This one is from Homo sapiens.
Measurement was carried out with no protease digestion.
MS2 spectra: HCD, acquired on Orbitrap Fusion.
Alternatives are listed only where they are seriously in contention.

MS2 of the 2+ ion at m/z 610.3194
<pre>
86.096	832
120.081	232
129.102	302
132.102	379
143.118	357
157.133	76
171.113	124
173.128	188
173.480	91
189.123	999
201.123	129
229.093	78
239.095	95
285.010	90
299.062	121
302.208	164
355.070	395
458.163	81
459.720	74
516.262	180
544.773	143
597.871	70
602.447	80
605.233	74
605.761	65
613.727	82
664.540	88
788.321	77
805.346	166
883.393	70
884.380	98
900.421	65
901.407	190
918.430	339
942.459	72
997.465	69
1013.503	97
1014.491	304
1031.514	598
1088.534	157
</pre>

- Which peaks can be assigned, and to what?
  132.102 is y1 +L; 189.123 is y2 +G; 302.208 is y3 +I; 201.123 is b2 +SL; 805.346 is b7; 918.430 is b8 +L; 1031.514 is b9 +I; 1088.534 is b10 +G; 171.113 is y2-H2O; 788.321 is b7-NH3; 900.421 is b8-H2O; 901.407 is b8-NH3; 1013.503 is b9-H2O; 1014.491 is b9-NH3; 173.128 is a2; 229.093 is NN internal; 458.163 is NNND internal; 86.096 is L/I immonium; 120.081 is F immonium

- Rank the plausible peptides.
  * SLFNNNDLIGL: high

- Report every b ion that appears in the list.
  b2, b7, b8, b9 and b10.

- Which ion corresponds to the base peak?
  Peak m/z 189.123 -> y2: the last 2 residues (GL), charge 1+.